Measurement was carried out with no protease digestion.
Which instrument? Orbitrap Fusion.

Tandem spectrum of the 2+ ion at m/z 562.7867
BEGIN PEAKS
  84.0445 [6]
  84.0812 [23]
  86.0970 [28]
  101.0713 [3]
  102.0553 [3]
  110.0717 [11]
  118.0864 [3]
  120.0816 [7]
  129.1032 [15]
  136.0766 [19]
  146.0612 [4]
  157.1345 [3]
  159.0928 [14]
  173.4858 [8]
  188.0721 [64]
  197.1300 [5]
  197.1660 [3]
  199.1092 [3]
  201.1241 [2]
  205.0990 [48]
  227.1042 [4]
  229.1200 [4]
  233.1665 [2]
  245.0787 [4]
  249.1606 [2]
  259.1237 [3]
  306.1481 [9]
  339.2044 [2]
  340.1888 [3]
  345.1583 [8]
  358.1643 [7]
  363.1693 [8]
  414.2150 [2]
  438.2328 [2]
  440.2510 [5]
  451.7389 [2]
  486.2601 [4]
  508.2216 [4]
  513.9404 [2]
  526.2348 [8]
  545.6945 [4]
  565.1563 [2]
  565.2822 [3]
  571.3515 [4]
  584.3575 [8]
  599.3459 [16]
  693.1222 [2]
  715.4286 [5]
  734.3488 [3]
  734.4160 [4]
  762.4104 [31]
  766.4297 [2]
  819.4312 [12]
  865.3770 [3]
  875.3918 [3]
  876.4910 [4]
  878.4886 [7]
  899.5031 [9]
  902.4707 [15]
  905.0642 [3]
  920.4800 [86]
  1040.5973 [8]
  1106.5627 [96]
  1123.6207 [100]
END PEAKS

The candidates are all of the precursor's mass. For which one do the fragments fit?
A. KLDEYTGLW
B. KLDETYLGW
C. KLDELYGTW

Answer: C, KLDELYGTW.

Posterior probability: 0.99
Matched peaks: 84.0445 E-18 immonium | 84.0812 K-17 immonium | 86.0970 L/I immonium | 102.0553 E immonium | 136.0766 Y immonium | 159.0928 W immonium | 201.1241 internal-LD-28 | 205.0990 y1 | 229.1200 internal-LD | 245.0787 internal-DE | 306.1481 y2 | 339.2044 b3-18 | 340.1888 b3-17 | 345.1583 y3-18 | 358.1643 internal-LDE | 363.1693 y3 | 451.7389 b8-18(2+) | 486.2601 b4 | 508.2216 y4-18 | 526.2348 y4 | 571.3515 a5 | 599.3459 b5 | 734.4160 a6 | 762.4104 b6 | 819.4312 b7 | 865.3770 y7-18 | 902.4707 b8-18 | 920.4800 b8